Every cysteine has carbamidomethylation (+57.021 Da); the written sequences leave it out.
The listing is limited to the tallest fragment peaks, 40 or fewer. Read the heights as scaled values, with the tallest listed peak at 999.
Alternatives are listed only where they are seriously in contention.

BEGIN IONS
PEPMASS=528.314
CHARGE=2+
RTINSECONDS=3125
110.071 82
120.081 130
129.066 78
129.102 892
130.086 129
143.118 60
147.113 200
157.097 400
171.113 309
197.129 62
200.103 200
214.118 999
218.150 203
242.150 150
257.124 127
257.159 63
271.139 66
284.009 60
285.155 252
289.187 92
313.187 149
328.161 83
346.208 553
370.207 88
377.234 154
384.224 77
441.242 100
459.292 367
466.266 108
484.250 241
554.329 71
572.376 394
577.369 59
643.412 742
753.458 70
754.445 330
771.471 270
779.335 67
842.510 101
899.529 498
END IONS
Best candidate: (carb)-LGAQALLGAAK
Confidence: high, 99%
Lower-ranked matches: none close
Modifications: carbamylation on the N-terminus
Formula: C46H82N14O14
Monoisotopic mass: 1054.6135 Da
Annotated peaks:
147.11 y1
218.15 y2
289.19 y3
346.21 y4
459.29 y5
572.38 y6
643.41 y7
771.47 y8
842.51 y9
899.53 y10
157.10 b1
214.12 b2
285.16 b3
484.25 b5
130.09 y1-NH3
754.45 y8-NH3
129.10 a1
257.16 a3
129.07 internal-GA
143.12 internal-LG-CO
171.11 internal-LG
200.10 internal-AQ
242.15 internal-LGA
257.12 internal-GAQ
271.14 internal-AQA
313.19 internal-QAL
328.16 internal-GAQA
384.22 internal-AQAL

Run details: In terms of species, the sample is from Homo sapiens. Digestion protease: trypsin. Which fragmentation method? HCD.